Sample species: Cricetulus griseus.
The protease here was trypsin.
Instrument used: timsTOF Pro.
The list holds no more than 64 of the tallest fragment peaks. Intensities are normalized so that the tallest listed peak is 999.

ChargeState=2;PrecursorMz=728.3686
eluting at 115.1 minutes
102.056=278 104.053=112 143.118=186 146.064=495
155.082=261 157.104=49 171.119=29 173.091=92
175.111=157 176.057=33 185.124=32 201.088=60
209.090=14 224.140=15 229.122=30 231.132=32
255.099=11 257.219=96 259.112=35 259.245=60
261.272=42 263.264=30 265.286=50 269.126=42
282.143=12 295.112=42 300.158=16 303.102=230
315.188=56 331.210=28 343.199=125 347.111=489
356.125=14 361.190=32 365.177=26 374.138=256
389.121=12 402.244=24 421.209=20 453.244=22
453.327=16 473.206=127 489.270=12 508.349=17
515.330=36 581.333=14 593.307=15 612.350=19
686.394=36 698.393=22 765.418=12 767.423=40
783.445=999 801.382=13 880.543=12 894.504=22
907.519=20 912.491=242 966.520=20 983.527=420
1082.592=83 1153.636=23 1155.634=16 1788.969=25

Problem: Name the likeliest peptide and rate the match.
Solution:
1. [Acetyl]-MEAVAEPGNLAGVR (99%)

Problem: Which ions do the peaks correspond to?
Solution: y3 = 331.210; y4 = 402.244; y5 = 515.330; y7 = 686.394; y8 = 783.445; y9 = 912.491; y10 = 983.527; y11 = 1082.592; y12 = 1153.636; b2 = 303.102; b3 = 374.138; b4 = 473.206; y6-NH3 = 612.350; b3-H2O = 356.125; a1 = 146.064; PG internal = 155.082; EA-CO internal = 173.091; EA internal = 201.088; PGN internal = 269.126; EAV-H2O internal = 282.143; EAV internal = 300.158; PGNLA internal = 453.244; imm. E = 102.056; imm. M = 104.053

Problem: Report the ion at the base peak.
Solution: Peak m/z 783.445 -> y8: the last 8 residues (PGNLAGVR), charge 1+.

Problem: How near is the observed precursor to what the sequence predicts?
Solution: The error is +2.7 ppm, given a calculated m/z of 728.3667.

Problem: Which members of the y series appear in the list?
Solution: y3, y4, y5, y7, y8, y9, y10, y11 and y12.

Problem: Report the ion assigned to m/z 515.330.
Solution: Ion: y5. m/z: 515.330. Corresponds to the last 5 residues (LAGVR), charge 1+.